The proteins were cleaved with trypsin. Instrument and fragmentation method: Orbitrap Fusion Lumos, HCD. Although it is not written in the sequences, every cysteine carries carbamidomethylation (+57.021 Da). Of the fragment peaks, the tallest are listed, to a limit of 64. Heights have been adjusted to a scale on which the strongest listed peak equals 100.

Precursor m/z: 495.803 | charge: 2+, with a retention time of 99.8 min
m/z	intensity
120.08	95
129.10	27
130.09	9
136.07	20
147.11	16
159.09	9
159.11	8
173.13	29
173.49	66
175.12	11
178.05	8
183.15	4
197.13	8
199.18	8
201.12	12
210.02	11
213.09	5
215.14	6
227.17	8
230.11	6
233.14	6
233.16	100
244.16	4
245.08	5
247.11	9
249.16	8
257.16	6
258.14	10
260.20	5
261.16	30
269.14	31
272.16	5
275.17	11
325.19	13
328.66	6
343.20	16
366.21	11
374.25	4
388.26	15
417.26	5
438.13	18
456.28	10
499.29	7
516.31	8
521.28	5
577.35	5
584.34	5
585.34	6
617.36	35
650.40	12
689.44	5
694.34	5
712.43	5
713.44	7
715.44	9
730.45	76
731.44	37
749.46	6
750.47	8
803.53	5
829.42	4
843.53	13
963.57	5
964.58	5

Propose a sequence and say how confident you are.
  FLLTQIQK, very strong, 99%

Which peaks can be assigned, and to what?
{"immonium F": 120.08, "y1-18": 129.10, "y1-17": 130.09, "y1": 147.11, "LT-18 internal": 197.13, "LL-28 internal": 199.18, "LT internal": 215.14, "LL internal": 227.17, "TQ internal": 230.11, "a2": 233.16, "y2-18": 257.16, "y2-17": 258.14, "b2": 261.16, "y2": 275.17, "LTQ-18 internal": 325.19, "LTQ internal": 343.20, "y3": 388.26, "LLTQ internal": 456.28, "y4-17": 499.29, "y4": 516.31, "b5-18": 585.34, "y5": 617.36, "y6-18": 712.43, "y6": 730.45, "y7": 843.53}

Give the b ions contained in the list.
b2.

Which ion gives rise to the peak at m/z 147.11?
The peak at m/z 147.11 comes from y1, that is, the last residue (K), charge 1+.

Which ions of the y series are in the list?
y1, y2, y3, y4, y5, y6 and y7.

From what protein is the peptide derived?
2'-5'-oligoadenylate synthase 2 (Oas2, E9Q9A9), residues 661 to 668.